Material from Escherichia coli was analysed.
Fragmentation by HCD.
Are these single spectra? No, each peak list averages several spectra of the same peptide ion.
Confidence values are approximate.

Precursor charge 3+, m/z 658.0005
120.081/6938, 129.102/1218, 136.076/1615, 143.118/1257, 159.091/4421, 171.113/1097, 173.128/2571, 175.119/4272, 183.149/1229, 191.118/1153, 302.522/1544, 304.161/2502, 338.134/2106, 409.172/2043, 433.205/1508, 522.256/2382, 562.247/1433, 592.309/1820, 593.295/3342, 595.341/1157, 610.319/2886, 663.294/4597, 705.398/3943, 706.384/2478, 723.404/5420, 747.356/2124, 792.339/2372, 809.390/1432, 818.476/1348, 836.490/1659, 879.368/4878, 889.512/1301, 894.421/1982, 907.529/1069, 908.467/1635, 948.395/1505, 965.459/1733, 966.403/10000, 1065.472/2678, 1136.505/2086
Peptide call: QPEALALIAVSSETEEER
Assignment confidence: firm
Not ruled out: none
Monoisotopic mass: 1970.9797 Da; Matched intensity: 71%; Protein match: Propionate--CoA ligase (prpE, P77495); Taxon: Escherichia coli; Stretches of unproven order: Q1-A6
Annotation: 175.119 y_1; 304.161 y_2; 433.205 y_3; 562.247 y_4; 663.294 y_5; 792.339 y_6; 879.368 y_7; 966.403 y_8; 1065.472 y_9; 1136.505 y_10; 610.319 b_6; 723.404 b_7; 836.490 b_8; 907.529 b_9; 948.395 y_8-H2O; 338.134 b_3-NH3; 409.172 b_4-NH3; 522.256 b_5-NH3; 592.309 b_6-H2O; 593.295 b_6-NH3; 705.398 b_7-H2O; 706.384 b_7-NH3; 818.476 b_8-H2O; 889.512 b_9-H2O; 143.118 int AV-CO; 171.113 int AV; 595.341 int PEALAL